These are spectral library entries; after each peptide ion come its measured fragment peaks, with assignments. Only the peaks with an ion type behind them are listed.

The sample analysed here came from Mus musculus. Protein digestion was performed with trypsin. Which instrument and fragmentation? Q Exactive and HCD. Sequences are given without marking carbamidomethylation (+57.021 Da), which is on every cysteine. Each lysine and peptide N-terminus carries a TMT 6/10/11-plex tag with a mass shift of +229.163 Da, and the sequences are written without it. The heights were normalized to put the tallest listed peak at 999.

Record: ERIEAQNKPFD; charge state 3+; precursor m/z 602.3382
101.072=52 immonium Q
102.056=59 immonium E
120.081=107 immonium F
230.171=999 tag ion
258.161=138 b2^2+
281.114=143 y2
331.218=39 a1
359.213=77 b1
378.166=212 y3
379.225=193 b4^2+
414.743=16 b5^2+
478.774=65 b6^2+
498.289=119 b2-NH3
535.794=86 b7^2+
596.664=95 p-NH3^3+
611.373=143 b3-NH3
705.912=64 b8-NH3^2+
714.424=42 b8^2+
714.922=44 b8^2+ 13C
735.424=68 y4
740.416=133 b4-NH3
757.440=69 b4
811.453=61 b5-NH3
849.466=51 y5
939.505=39 b6-NH3
956.535=28 b6
1053.559=18 b7-NH3
1070.583=104 b7
Match probability: 99%